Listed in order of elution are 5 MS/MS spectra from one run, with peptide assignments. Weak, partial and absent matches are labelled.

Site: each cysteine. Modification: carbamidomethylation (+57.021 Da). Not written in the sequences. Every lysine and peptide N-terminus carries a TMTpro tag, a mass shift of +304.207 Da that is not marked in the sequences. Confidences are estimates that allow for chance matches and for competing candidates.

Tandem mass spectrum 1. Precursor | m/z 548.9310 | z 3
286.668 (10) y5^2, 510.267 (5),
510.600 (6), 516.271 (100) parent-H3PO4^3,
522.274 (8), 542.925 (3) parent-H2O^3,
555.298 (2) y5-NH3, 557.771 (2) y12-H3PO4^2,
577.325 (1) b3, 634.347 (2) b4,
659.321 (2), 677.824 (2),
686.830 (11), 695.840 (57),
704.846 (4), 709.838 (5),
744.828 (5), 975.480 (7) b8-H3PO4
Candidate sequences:
- QGSGSGQS(ph)PSRGR [moderate, 65%]
- QGSGS(ph)GQSPSRGR [very low, 20%]

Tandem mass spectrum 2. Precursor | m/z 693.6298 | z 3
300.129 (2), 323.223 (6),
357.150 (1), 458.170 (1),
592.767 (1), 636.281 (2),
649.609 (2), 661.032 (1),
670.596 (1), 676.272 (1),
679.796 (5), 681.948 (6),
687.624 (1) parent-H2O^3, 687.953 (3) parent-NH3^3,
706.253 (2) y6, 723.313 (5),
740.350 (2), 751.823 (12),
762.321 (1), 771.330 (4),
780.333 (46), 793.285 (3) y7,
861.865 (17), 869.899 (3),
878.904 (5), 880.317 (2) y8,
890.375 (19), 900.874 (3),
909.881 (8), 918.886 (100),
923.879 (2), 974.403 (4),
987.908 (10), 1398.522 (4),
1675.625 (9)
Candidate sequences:
- NQGGYGGSSSSSSY(ph)GSGR [low, 55%]
- none of these [low, 45%]

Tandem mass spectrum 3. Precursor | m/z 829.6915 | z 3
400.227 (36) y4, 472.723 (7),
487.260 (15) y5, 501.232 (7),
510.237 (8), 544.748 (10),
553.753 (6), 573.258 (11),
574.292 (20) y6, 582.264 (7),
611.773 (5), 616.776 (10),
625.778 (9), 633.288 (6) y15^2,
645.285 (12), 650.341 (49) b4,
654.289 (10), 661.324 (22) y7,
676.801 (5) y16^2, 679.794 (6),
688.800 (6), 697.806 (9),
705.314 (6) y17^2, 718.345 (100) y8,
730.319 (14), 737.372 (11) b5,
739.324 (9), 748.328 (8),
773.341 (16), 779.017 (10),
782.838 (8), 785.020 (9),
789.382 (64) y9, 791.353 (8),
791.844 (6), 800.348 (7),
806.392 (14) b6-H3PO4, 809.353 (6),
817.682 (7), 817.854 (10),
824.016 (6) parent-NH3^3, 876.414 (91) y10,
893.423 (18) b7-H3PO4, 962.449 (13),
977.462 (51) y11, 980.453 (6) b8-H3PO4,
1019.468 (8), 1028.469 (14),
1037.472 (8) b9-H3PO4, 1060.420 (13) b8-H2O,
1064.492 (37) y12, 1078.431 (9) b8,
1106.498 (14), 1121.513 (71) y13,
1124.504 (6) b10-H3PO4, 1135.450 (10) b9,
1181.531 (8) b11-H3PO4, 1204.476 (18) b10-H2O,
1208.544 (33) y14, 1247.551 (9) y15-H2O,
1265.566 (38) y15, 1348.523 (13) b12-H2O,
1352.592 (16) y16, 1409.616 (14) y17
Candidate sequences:
- SSGNSS(ph)SSGSGSGSTSAGSSSPGAR [high, 85%]
- SSGNS(ph)SSSGSGSGSTSAGSSSPGAR [very low, 5%]
- SSGNSSS(ph)SGSGSGSTSAGSSSPGAR [very low, 5%]
Molecular formula: C84[13C]7H153N30[15N]2O47P; Mass error: +1.9 ppm; Share of listed intensity explained: 74%; Bonds covered: 16 of 24

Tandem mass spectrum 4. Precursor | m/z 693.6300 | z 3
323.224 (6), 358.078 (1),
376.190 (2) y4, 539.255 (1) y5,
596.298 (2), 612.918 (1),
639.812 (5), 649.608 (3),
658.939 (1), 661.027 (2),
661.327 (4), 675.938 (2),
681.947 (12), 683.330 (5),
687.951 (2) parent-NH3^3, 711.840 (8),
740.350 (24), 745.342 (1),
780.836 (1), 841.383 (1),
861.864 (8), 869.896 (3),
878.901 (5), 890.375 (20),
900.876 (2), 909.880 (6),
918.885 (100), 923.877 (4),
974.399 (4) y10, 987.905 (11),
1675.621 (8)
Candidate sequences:
- NQGGY(ph)GGSSSSSSYGSGR [low, 40%]
- none of these [low, 60%]

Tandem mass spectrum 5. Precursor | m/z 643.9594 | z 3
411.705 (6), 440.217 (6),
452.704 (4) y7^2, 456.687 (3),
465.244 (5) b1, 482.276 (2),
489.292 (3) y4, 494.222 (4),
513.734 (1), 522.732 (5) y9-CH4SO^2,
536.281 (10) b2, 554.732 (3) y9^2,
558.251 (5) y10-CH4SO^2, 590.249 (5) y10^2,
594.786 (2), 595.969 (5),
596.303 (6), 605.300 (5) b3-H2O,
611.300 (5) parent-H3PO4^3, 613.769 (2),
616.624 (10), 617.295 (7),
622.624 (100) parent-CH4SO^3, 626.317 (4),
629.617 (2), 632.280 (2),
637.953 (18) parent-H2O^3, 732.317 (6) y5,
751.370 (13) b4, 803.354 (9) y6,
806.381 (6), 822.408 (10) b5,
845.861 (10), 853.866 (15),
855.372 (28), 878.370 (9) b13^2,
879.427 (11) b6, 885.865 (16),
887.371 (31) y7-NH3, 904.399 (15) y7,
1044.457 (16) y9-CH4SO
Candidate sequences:
- CASQAGM(ox)TAY(ph)GTRR [very high, 99%]
Molecular formula: C68[13C]7H126N23[15N]2O28PS2; Mass error: +0.3 ppm; Share of listed intensity explained: 68%; Bonds covered: 10 of 13

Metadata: This sample is of Homo sapiens origin. Sample conditions: strain: NCI-H358; material: cells; mixed: parental and AMG510-resistant cells, untreated or AMG510-treated, 3 replicates each. The protease used was trypsin. Instrument = Q Exactive.